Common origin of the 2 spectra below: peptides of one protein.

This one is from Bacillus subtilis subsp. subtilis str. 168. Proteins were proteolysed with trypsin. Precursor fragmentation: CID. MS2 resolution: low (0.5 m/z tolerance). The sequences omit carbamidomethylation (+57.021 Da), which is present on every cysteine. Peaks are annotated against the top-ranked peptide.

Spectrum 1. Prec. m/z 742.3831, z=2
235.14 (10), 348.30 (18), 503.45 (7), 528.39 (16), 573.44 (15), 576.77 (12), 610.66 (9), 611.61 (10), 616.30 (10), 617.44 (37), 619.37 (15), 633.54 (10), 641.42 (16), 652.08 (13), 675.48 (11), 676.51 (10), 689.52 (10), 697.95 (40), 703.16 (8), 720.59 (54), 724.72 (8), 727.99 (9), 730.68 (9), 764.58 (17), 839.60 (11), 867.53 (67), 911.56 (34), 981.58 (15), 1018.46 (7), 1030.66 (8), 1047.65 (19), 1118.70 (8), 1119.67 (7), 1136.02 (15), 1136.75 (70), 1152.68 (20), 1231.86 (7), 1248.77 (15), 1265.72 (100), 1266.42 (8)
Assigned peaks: 503.45 = y4 | 617.44 = y5 +N | 764.58 = y6 +F | 911.56 = y7 +F | 1136.75 = y9 +PQ | 235.14 = b2 +AY | 348.30 = b3 +L | 573.44 = b5 +PQ | 720.59 = b6 +F | 867.53 = b7 +F | 981.58 = b8 +N | 1152.68 = b9 +K[Carbamyl] | 1265.72 = b10 +I | 633.54 = b10(2+) | 1118.70 = y9-18 | 1231.86 = y10-18 | 1248.77 = b10-17 | 697.95 = b11(2+) or y11-18(2+)
Shortlist:
  AYLPQFFNK[Carbamyl]IEA | 0.90

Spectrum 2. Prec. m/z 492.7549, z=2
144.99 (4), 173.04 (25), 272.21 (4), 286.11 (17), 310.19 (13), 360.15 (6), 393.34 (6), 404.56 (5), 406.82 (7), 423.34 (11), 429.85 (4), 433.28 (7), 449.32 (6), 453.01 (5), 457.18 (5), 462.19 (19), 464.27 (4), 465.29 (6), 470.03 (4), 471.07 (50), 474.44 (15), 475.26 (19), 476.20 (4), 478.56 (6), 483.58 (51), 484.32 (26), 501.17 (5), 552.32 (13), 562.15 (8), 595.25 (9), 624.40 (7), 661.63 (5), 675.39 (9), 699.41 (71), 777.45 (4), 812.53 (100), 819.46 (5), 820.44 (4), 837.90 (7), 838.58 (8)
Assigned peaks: 310.19 = y2 +YK | 423.34 = y3 +L | 552.32 = y4 +E | 699.41 = y5 +F | 812.53 = y6 +L | 406.82 = y6(2+) | 173.04 = b1 +[Carbamyl]-E | 286.11 = b2 +L | 433.28 = b3 +F | 562.15 = b4 +E | 675.39 = b5 +L | 838.58 = b6 +Y | 483.58 = p-18(2+)
Shortlist:
  [Carbamyl]-ELFELYK | 0.90

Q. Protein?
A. Probable 6-phospho-beta-glucosidase (licH, P46320).

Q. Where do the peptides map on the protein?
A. ELFELYK (290-296), AYLPQFFNKIEA (431-442).

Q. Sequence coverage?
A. Sequence coverage is 4% (19 of 442 residues).